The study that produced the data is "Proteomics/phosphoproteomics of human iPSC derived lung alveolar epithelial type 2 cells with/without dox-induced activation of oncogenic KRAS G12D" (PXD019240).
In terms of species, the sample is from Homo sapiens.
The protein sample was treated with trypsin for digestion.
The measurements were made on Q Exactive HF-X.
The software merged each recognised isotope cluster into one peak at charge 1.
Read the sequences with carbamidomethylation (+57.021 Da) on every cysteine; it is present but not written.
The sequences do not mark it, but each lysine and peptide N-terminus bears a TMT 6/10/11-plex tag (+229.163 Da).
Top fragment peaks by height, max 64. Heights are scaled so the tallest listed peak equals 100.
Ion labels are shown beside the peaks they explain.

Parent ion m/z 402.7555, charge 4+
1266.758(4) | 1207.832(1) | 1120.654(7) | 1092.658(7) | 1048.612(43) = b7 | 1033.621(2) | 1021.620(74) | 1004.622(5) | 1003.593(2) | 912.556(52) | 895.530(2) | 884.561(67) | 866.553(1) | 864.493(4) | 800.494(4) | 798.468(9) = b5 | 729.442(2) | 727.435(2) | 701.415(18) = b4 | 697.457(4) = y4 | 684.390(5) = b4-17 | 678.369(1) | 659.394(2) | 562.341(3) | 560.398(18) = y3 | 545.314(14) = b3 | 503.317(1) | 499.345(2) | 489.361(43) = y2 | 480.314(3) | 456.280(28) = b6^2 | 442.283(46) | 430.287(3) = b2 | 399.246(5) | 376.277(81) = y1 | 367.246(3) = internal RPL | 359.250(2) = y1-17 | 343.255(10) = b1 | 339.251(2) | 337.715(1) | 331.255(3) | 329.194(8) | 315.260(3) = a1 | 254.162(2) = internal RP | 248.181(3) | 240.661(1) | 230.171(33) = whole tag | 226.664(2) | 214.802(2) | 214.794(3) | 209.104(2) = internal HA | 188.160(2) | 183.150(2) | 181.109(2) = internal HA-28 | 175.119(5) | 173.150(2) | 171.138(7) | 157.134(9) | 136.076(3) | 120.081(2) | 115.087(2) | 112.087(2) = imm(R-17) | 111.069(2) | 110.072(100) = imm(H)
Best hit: LSDRPLHALK
Probability: 0.99
Elemental formula: C67[13C]8H128N18[15N]2O18
Calculated monoisotopic mass: 1606.9925 Da
Matched intensity: 54%
Cleavages seen: 9 of 9
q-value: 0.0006
From protein: Retinoic acid-induced protein 1 (RAI1, Q7Z5J4)
Location: 1214-1223
Organism: Homo sapiens
Order not shown by the fragments: none